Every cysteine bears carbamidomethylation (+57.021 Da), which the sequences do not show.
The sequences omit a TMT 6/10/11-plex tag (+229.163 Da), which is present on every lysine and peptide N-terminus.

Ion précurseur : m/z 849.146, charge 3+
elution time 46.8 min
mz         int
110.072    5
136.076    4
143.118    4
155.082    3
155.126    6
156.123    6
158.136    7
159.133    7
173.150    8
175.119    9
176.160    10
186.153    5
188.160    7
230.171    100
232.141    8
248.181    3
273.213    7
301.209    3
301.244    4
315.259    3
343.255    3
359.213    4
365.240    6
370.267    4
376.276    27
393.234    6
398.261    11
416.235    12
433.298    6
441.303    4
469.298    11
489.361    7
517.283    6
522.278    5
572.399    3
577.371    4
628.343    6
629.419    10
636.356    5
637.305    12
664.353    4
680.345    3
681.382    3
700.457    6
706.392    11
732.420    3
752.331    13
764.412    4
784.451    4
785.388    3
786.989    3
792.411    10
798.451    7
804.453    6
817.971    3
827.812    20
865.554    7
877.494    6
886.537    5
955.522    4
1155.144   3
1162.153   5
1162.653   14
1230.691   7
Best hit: YEDDKKEWAGM[+15.9949]LK
Estimated confidence: confident
Molecular formula: C104[13C]16H189N21[15N]4O32S; Calculated monoisotopic mass: 2544.4069 Da; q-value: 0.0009; Protein's organism: Mus musculus; Neutral mass: 2544.416 Da; Residues whose order the peaks leave open: K5-E7, W8-G10
Fragment matches: 136.076 = imm Y | 230.171 = tag ion | 365.240 = a1 | 376.276 = y1 | 393.234 = b1 | 489.361 = y2 | 522.278 = b2 | 572.399 = y3-CH4SO | 629.419 = y4-CH4SO | 637.305 = b3 | 700.457 = y5-CH4SO | 752.331 = b4 | 798.451 = b7 2+ | 827.812 = parent-CH4SO 3+ | 886.537 = y6-CH4SO | 955.522 = b10 2+

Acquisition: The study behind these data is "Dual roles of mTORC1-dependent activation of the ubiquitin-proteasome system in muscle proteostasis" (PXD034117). Origin (species): Mus musculus. Experimental condition: material: skeletal muscle. The protease used was trypsin. Instrument for these spectra: Q Exactive HF.